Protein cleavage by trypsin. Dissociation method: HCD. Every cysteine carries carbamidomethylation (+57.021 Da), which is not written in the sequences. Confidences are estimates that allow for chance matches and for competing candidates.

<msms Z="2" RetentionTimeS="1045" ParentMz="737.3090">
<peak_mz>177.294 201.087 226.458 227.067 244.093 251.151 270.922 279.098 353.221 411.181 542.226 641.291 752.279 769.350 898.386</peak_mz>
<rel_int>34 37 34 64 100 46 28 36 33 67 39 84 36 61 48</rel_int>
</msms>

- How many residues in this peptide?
  Residue count: 12.

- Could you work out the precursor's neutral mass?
  Result 1472.603 Da; calc: (m/z − 1.00728) × 2.

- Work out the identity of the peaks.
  {"int(AE)": 201.09, "y2-H2O": 244.09, "b2": 251.15, "b3": 411.18, "b4": 542.23, "b5": 641.29, "b6": 769.35, "b7": 898.39}

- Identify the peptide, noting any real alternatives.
  1) LHCMVQEQDAEN | confident

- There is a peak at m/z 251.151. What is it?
  mz=251.151; ion=b2; description=the first 2 residues (LH), charge 1+

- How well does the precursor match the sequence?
  The theoretical m/z is 737.3085, which gives an error of +0.7 ppm.

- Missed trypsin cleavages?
  Zero missed sites.

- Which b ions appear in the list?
  b2, b3, b4, b5, b6 and b7.